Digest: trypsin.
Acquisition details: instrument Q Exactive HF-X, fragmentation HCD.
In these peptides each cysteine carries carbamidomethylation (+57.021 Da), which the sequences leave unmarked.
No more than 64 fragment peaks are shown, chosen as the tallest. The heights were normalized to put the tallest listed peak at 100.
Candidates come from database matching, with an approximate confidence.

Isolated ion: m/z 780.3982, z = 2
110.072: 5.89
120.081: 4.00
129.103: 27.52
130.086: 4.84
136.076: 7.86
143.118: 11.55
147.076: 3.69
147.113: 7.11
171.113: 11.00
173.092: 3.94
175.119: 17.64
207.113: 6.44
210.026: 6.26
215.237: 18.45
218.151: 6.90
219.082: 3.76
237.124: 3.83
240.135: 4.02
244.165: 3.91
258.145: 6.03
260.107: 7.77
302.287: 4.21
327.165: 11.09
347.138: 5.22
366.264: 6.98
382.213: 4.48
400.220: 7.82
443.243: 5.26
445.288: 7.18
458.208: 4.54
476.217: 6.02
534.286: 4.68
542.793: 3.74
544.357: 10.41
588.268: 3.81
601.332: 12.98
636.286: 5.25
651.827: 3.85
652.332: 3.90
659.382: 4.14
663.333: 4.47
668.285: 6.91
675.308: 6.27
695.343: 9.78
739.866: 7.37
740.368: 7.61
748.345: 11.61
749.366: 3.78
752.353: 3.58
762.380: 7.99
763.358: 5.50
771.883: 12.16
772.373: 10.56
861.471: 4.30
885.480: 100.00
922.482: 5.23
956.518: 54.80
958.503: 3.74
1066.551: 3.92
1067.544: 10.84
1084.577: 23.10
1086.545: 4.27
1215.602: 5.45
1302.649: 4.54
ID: GLSSMQAPEDVAAKR [confident]
Elemental formula: C64H110N20O23S; Mass error: +2.9 ppm; Bonds covered: 10 of 14; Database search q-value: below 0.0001; Measured neutral mass: 1558.782 Da; Stretches of unproven order: G1-L2, S4-M5, A12-K14
Marked peaks:
a2	143.12
b2	171.11
y1	175.12
SM internal	219.08
b3-H2O	240.14
b3	258.15
MQ internal	260.11
b4-H2O	327.17
SMQ internal	347.14
y8²⁺	443.24
y4	445.29
b5-H2O	458.21
b5	476.22
y10²⁺	542.79
y5	544.36
y12²⁺	651.83
y12²⁺ isotope	652.33
y6	659.38
b7	675.31
y13²⁺	695.34
p-NH3²⁺	771.88
b8	772.37
y8	885.48
y9	956.52
y10-NH3	1067.54
y10	1084.58
y12	1302.65